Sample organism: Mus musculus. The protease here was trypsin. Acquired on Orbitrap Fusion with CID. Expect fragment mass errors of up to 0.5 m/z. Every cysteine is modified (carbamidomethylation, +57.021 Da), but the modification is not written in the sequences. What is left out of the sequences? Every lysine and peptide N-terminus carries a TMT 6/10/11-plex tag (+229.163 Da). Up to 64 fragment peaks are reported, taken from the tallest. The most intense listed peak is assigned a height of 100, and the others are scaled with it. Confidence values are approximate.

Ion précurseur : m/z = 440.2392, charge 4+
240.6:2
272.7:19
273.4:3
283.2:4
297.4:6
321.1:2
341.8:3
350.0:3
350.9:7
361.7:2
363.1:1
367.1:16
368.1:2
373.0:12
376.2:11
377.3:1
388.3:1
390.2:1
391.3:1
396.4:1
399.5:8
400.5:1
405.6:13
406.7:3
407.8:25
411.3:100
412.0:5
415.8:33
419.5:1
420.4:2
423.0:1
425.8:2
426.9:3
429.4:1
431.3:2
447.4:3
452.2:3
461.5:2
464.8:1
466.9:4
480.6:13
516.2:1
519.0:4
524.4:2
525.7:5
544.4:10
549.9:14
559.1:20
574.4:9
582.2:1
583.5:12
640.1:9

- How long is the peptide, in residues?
  Peptide length = 11 residues.

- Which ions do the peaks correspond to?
  376.2 -> y1; 447.4 -> y2; 544.4 -> y3; 272.7 -> y3²⁺; 519.0 -> y7²⁺; 583.5 -> y8²⁺; 640.1 -> y9²⁺; 367.1 -> b1; 297.4 -> b3²⁺; 350.9 -> y5-H3PO4²⁺; 574.4 -> y8-H2O²⁺; 559.1 -> b8-H3PO4²⁺; 452.2 -> a2; 405.6 -> b8³⁺ or b9-H3PO4³⁺; 415.8 -> precursor-H3PO4⁴⁺; 368.1 -> b1 M+1; 377.3 -> y1 M+1

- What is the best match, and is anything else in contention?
  HLLETHSS[Phospho]PAK
Confidence in the match: probable
Other contenders: HLLETHS[Phospho]SPAK, unlikely

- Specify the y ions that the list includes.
  y1, y2, y3, y7, y8 and y9.

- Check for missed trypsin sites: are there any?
  No site was missed.